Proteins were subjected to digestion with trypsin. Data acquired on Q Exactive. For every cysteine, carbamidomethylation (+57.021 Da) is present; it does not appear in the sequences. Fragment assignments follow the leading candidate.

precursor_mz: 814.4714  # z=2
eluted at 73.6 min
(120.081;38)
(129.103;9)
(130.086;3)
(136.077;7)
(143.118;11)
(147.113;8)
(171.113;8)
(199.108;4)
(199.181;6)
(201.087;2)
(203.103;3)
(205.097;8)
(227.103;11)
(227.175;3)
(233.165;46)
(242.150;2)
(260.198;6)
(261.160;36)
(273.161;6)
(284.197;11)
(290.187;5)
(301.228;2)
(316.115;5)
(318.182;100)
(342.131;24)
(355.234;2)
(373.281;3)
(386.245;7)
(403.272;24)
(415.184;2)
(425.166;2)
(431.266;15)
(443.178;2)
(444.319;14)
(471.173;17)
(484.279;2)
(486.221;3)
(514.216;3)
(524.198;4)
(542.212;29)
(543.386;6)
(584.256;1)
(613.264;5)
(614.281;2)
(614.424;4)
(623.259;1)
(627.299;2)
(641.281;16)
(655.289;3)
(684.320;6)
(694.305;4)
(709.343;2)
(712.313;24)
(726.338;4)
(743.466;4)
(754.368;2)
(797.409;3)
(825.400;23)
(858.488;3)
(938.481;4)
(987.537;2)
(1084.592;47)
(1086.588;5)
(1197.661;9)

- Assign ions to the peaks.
  120.081 F immonium | 129.103 y1-18 | 130.086 y1-17 | 143.118 internal GI-28 | 147.113 y1 | 171.113 internal GI | 199.108 internal PE-28 | 199.181 internal IL-28 | 201.087 internal EA | 205.097 internal FG | 227.103 internal PE | 227.175 internal IL | 233.165 a2 | 242.150 internal AVA | 260.198 y2 | 261.160 b2 | 284.197 internal GIL | 290.187 a3 | 316.115 internal DEA | 318.182 b3 | 342.131 internal PED | 355.234 internal AVAL | 373.281 y3 | 403.272 a4 | 415.184 internal DEAV | 431.266 b4 | 444.319 y4 | 471.173 internal PEDE | 542.212 internal PEDEA | 543.386 y5 | 614.424 y6 | 641.281 internal PEDEAV | 743.466 y7 | 858.488 y8 | 987.537 y9 | 1084.592 y10

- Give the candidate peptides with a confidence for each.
  IFGILPEDEAVALIK, 0.99

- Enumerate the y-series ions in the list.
  y1, y2, y3, y4, y5, y6, y7, y8, y9 and y10.

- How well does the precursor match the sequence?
  The m/z should be 814.4689 in theory, so the error is +3.1 ppm.

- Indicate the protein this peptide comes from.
  Pyruvate:ferredoxin (Flavodoxin) oxidoreductase (HMPREF9195_00206, A0AA87NRN2, Treponema medium), residues 576 to 590.

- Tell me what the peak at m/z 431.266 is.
  m/z 431.266 is assigned as b4, that is, the first 4 residues (IFGI), charge 1+.